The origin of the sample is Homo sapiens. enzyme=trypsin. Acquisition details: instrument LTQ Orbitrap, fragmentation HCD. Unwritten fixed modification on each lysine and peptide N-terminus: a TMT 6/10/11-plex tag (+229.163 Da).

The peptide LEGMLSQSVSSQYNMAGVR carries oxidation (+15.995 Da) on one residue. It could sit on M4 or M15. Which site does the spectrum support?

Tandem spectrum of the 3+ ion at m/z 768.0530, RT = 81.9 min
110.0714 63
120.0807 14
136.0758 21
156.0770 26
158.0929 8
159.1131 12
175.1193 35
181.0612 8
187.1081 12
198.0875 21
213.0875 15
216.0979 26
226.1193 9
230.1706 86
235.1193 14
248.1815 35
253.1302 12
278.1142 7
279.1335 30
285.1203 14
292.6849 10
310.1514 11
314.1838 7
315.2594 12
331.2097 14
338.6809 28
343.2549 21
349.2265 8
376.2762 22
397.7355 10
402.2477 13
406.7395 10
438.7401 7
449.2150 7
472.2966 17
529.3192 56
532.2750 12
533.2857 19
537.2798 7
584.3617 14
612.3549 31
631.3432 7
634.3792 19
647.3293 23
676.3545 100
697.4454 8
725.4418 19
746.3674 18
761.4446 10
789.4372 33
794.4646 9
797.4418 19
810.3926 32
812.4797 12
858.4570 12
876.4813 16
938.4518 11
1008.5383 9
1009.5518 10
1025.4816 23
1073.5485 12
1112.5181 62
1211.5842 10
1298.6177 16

The site is M4, that is, LEGM[Oxidation]LSQSVSSQYNMAGVR. b4 at 676.3545, b5 at 789.4372 and y10 at 1112.5181 can be explained by M4 but not by M15.

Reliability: 99%
Explained peaks: 136.0758 is immonium Y, 158.0929 is y1-NH3, 159.1131 is int(SV-CO), 175.1193 is y1, 187.1081 is int(SV), 198.0875 is int(SQ-H2O), 216.0979 is int(SQ), 230.1706 is intact tag, 278.1142 is int(YN), 314.1838 is y3-NH3, 315.2594 is a1, 331.2097 is y3, 343.2549 is b1, 402.2477 is y4, 472.2966 is b2, 529.3192 is b3, 533.2857 is y5, 612.3549 is b4-CH4SO, 647.3293 is y6, 676.3545 is b4, 725.4418 is b5-CH4SO, 761.4446 is a5, 789.4372 is b5, 810.3926 is y7, 858.4570 is b6-H2O, 938.4518 is y8, 1025.4816 is y9, 1073.5485 is b8-H2O, 1112.5181 is y10, 1211.5842 is y11, 1298.6177 is y12